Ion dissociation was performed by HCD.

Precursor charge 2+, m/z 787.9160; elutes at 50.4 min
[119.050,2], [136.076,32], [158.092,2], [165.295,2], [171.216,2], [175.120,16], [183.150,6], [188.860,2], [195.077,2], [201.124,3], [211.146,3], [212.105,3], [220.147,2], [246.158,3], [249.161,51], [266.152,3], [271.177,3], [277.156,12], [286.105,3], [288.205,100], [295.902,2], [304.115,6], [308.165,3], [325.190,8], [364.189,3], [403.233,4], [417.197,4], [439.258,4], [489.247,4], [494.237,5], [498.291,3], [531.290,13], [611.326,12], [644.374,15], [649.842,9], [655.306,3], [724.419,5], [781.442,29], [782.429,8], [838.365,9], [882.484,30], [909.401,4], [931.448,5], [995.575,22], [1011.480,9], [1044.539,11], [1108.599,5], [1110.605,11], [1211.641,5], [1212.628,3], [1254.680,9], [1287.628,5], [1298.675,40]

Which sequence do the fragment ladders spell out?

Precursor: m/z 787.9160; charge: 2+; neutral mass: 1573.817 Da.

y ladder from the C-terminus, baseline water + proton = 19.018:
y1 175.120: +156.102 = R
y2 288.205: +113.085 = L/I
y3 403.233: +115.028 = D
y4 531.290: +128.057 = Q
y5 644.374: +113.084 = L/I
y6 781.442: +137.068 = H
y7 882.484: +101.042 = T
y8 995.575: +113.091 = L/I
y9 1110.605: +115.030 = D
y10 1211.641: +101.036 = T
y11 1298.675: +87.034 = S
Step from the last y ion to MH+: 276.15 = a mass that would fit L/I + Y

b series, reading in from the N-terminus, initial value a proton (1.007):
b2 277.156: +276.149 = a mass that would fit L/I + Y
b3 364.189: +87.033 = S
b? 931.448: +567.259 = an unread stretch
b? 1044.539: +113.091 = L/I
b? 1287.628: +243.089 = a mass that would fit D + Q, or E + N, or G + W
Subtracting water and the last b ion from MH+: 269.19 = a mass that would fit L/I + R

So far the sequence reads [276.149 Da]STDLTHLQDLR, with masses in place of the unread parts. Mass does not tell L from I, so L stands for either.

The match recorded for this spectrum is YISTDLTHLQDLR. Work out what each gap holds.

276.149 Da is YI, whose residues add up to 276.147.
Total: 1573.810 Da calculated, 1573.817 Da from the precursor.

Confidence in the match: 99%
Assignments:
- 136.076: imm Y
- 158.092: y1-NH3
- 175.120: y1
- 201.124: int IS
- 249.161: a2
- 271.177: y2-NH3
- 277.156: b2
- 286.105: int STD-H2O
- 288.205: y2
- 304.115: int STD
- 364.189: b3
- 403.233: y3
- 417.197: int ISTD
- 494.237: int HLQD
- 498.291: y8++
- 531.290: y4
- 644.374: y5
- 649.842: y11++
- 781.442: y6
- 882.484: y7
- 931.448: b8
- 995.575: y8
- 1044.539: b9
- 1110.605: y9
- 1211.641: y10
- 1287.628: b11
- 1298.675: y11